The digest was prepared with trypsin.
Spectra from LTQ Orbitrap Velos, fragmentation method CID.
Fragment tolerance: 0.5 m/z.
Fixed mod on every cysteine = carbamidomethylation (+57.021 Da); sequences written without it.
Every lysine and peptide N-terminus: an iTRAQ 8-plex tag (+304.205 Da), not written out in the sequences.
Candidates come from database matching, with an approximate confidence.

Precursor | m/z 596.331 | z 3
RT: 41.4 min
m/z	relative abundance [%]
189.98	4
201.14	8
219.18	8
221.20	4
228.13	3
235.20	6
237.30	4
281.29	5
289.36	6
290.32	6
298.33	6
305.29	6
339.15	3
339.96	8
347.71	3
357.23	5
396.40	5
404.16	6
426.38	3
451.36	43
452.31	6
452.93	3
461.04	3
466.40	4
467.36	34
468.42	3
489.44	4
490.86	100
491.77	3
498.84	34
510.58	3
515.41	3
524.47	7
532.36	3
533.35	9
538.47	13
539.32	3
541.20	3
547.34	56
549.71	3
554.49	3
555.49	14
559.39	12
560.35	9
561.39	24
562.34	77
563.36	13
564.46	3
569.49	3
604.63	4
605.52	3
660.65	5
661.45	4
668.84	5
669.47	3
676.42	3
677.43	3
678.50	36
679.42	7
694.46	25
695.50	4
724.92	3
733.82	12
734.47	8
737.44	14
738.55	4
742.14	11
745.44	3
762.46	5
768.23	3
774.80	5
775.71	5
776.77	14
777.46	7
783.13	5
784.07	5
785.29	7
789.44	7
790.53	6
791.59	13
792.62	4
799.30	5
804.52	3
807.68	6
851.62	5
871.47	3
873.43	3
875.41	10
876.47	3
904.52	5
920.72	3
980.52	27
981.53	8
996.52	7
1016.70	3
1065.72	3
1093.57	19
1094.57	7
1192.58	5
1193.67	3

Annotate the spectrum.
y1 +K at 451.36, y5 at 920.72, b6^2 at 490.86, b4-H2O at 734.47, b2-H2O or y2-H2O at 562.34

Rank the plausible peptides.
FQDGDNILEK (probable)